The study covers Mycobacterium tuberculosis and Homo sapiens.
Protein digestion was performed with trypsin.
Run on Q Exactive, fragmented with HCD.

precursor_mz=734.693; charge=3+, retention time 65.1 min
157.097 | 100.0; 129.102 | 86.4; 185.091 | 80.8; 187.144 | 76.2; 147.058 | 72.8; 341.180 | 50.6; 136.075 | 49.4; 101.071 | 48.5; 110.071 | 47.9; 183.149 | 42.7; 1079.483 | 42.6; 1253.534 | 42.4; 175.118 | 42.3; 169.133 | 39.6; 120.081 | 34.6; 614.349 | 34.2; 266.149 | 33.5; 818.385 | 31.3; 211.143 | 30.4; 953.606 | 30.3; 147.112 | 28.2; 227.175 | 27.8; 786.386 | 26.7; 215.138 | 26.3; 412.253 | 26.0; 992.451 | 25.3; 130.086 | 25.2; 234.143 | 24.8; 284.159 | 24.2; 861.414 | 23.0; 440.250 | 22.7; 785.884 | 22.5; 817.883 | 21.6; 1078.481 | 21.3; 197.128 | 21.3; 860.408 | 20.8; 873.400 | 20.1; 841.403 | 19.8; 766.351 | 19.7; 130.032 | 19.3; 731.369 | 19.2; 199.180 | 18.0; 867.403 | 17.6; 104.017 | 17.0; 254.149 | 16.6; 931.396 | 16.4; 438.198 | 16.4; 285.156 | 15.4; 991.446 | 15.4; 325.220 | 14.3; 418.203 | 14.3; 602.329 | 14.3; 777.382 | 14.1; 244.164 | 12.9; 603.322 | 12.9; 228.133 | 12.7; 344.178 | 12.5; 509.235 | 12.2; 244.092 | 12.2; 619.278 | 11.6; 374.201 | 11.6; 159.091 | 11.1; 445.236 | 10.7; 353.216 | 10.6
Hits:
  SPVGVQPILNEHTFC(pam)AGM(ox)SK (0.70)
Precursor neutral mass: 2201.057 Da
Assigned peaks: y1 +K = 147.112 | y2 +S = 234.143 | y4 +GM(ox) = 438.198 | y5 +A = 509.235 | y8 +TFC(pam) = 931.396 | y14++ = 817.883 | b2 +SP = 185.091 | b3 +V = 284.159 | b4 +G = 341.180 | b5 +V = 440.250 | y1-H2O = 129.102 | y1-NH3 = 130.086 | y4-CH4SO = 374.201 | y5-CH4SO = 445.236 | y7-CH4SO = 766.351 | y8-CH4SO = 867.403 | y14-CH4SO++ = 785.884 | y15-NH3++ = 873.400 | b3-H2O = 266.149 | a2 = 157.097 | a5 = 412.253 | internal-PVG = 254.149 | internal-GVQ = 285.156 | internal-PVGV = 353.216 | Q immonium = 101.071 | H immonium = 110.071 | F immonium = 120.081 | y14-CH4SO++ M+1 = 786.386 | y14++ M+1 = 818.385